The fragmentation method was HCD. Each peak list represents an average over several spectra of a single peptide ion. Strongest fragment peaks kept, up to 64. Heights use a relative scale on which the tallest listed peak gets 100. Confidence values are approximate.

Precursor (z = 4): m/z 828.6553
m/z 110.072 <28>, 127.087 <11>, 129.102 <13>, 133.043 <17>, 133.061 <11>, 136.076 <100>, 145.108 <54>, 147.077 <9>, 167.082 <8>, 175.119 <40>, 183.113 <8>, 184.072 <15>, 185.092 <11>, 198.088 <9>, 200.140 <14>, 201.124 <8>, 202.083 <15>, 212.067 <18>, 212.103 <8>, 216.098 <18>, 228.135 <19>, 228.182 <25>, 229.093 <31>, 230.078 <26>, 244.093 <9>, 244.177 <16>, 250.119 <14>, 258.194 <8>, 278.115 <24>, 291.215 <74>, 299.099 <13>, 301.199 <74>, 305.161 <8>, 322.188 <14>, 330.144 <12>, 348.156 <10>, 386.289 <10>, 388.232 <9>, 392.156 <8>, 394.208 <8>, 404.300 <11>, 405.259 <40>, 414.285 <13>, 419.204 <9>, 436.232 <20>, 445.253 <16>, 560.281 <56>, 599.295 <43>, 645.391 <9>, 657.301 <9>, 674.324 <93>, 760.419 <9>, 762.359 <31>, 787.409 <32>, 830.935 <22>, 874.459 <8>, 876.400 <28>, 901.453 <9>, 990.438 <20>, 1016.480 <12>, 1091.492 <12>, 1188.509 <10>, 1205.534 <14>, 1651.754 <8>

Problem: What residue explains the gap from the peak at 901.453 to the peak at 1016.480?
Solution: Spacing 115.027 -> aspartate (D), residue mass 115.027.

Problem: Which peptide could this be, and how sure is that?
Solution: [iTRAQ4plex]-VSNDNINDC[Carbamidomethyl]VIK[iTRAQ4plex]PSYVNTNNYYNFR (99%)

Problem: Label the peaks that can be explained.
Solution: [(175.12, "y1"), (322.19, "y2"), (436.23, "y3"), (599.30, "y4"), (762.36, "y5"), (876.40, "y6"), (990.44, "y7"), (1091.49, "y8"), (1205.53, "y9"), (1651.75, "y13"), (244.18, "b1"), (445.25, "b3"), (560.28, "b4"), (674.32, "b5"), (787.41, "b6"), (901.45, "b7"), (1016.48, "b8"), (830.94, "b12^2+"), (305.16, "y2-NH3"), (419.20, "y3-NH3"), (1188.51, "y9-NH3"), (657.30, "b5-NH3"), (167.08, "int(PS-H2O)"), (184.07, "int(SN-H2O)"), (185.09, "int(PS)"), (198.09, "int(NT-H2O)"), (200.14, "int(NI-CO)"), (202.08, "int(SN)"), (216.10, "int(NT)"), (228.14, "int(NI)"), (229.09, "int(NN)"), (230.08, "int(ND)"), (250.12, "int(NY-CO)"), (278.12, "int(NY)"), (330.14, "int(NTN)"), (348.16, "int(PSY)"), (386.29, "int(IK[iTRAQ4plex])"), (392.16, "int(NNY)"), (645.39, "int(C[Carbamidomethyl]VIK[iTRAQ4plex])"), (133.04, "imm C(cam)"), (136.08, "imm Y"), (145.11, "cleaved tag")]

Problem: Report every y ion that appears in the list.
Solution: y1, y2, y3, y4, y5, y6, y7, y8, y9 and y13.